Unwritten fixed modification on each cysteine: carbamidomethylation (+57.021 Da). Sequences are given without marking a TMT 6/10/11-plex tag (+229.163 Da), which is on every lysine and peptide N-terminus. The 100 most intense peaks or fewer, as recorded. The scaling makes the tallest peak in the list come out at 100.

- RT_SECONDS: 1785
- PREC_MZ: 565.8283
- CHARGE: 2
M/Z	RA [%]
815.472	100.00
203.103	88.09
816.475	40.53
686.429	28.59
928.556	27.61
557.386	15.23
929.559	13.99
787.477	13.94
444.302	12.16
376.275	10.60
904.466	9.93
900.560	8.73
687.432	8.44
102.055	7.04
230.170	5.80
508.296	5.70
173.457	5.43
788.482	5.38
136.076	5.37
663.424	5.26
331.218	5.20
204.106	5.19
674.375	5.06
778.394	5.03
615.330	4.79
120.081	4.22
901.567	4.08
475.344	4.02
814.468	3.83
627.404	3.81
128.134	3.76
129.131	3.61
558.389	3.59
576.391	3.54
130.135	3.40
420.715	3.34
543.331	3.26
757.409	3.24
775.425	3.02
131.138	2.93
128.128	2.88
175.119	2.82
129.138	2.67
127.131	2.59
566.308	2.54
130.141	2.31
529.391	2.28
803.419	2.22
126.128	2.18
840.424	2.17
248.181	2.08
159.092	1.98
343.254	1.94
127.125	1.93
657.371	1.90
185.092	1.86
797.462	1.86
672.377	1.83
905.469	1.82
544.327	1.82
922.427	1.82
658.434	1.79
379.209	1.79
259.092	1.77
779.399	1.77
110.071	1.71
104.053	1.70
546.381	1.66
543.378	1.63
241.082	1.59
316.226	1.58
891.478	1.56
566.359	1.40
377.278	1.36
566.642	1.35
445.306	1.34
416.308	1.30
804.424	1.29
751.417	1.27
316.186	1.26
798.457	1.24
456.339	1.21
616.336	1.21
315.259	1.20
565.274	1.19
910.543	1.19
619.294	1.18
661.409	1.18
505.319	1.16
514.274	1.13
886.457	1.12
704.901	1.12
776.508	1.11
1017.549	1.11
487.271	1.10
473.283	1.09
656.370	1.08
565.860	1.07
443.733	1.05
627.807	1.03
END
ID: TLIEELPS
Certainty: 0.98
Next best: nothing close
Calculated monoisotopic mass: 1129.6433 Da | Bonds covered: 6 of 7 | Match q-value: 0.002 | From protein: Zinc finger HIT domain-containing protein 2 (ZNHIT2, Q9UHR6) | Organism: Homo sapiens | Measured neutral mass: 1129.642 Da
What each peak is:
| m/z | ion |
|---|---|
| 203.103 | y2 |
| 316.186 | y3 |
| 331.218 | b1 |
| 444.302 | b2 |
| 557.386 | b3 |
| 686.429 | b4 |
| 815.472 | b5 |
| 928.556 | b6 |
| 185.092 | y2-H2O |
| 797.462 | b5-H2O |
| 910.543 | b6-H2O |
| 416.308 | a2 |
| 529.391 | a3 |
| 658.434 | a4 |
| 787.477 | a5 |
| 900.560 | a6 |
| 241.082 | int(EE-H2O) |
| 259.092 | int(EE) |
| 102.055 | imm. E |
| 230.170 | intact tag |
| 126.128 | tag reporter |
| 127.125 | tag reporter |
| 127.131 | tag reporter |
| 128.128 | tag reporter |
| 128.134 | tag reporter |
| 129.131 | tag reporter |
| 129.138 | tag reporter |
| 130.135 | tag reporter |
| 130.141 | tag reporter |
| 131.138 | tag reporter |
| 204.106 | y2 isotope |
| 445.306 | b2 isotope |
| 558.389 | b3 isotope |
| 687.432 | b4 isotope |
| 788.482 | a5 isotope |
| 816.475 | b5 isotope |
| 901.567 | a6 isotope |
| 929.559 | b6 isotope |

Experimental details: Organism of origin: Homo sapiens. Conditions of this sample: material: sperm from semen; clinical group: normal. Digestion enzyme: trypsin. Setup: Orbitrap Fusion, HCD.